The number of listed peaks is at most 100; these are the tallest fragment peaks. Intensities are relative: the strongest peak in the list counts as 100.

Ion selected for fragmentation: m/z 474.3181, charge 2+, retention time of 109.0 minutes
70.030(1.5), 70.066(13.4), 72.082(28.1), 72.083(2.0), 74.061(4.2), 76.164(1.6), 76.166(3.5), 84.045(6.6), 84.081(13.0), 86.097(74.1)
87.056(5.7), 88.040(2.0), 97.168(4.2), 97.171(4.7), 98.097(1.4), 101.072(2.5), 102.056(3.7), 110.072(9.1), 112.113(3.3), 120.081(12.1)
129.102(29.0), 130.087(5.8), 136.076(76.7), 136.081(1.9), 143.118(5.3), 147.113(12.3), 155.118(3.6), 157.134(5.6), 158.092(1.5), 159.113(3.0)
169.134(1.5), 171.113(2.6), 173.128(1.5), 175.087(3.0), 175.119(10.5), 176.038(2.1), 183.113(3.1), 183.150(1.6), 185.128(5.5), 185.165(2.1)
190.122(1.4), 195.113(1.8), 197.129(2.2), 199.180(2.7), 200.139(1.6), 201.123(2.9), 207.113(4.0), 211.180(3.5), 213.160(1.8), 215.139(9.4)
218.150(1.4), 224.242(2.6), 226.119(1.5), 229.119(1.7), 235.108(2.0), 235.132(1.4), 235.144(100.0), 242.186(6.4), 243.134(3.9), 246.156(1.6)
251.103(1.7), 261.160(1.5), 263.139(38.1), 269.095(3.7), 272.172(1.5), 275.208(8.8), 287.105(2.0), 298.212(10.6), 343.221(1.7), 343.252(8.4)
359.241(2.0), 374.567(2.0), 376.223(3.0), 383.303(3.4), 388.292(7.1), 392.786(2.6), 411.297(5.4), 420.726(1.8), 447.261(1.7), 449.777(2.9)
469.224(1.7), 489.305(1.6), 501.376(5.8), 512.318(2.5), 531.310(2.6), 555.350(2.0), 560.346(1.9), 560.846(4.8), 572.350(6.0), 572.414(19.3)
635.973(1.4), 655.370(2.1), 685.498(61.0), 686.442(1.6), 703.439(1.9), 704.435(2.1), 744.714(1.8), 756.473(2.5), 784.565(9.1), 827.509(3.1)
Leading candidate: YVIALLKK
Reliability: 99%
PTMs: none | Formula: C47H82N10O10 | Calculated monoisotopic mass: 946.6215 Da | Explained intensity: 70% | Bonds covered: 7 of 7 | From protein: Zinc finger protein swm (swm, Q9VIV2)
Ion assignments: 72.082 [imm V]; 84.081 [imm K-NH3]; 86.097 [imm L/I]; 129.102 [y1-H2O]; 130.087 [y1-NH3]; 136.076 [imm Y]; 147.113 [y1]; 157.134 [IA-CO internal]; 185.128 [IA internal]; 185.165 [VI-CO internal]; 213.160 [VI internal]; 235.144 [a2]; 242.186 [LK internal]; 263.139 [b2]; 275.208 [y2]; 298.212 [IAL internal]; 343.252 [y6++]; 376.223 [b3]; 388.292 [y3]; 392.786 [y7++]; 411.297 [IALL internal]; 447.261 [b4]; 501.376 [y4]; 560.346 [b5]; 572.414 [y5]; 685.498 [y6]; 784.565 [y7]

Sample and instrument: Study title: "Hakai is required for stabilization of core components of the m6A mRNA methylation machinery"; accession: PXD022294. Species of origin: Drosophila melanogaster. Sample details: strain: S2R+; material: cells; genotype: control knockdown (lacZ dsRNA). The peptides come from proteins digested with trypsin. Note that the data were acquired on Q Exactive Plus with HCD fragmentation.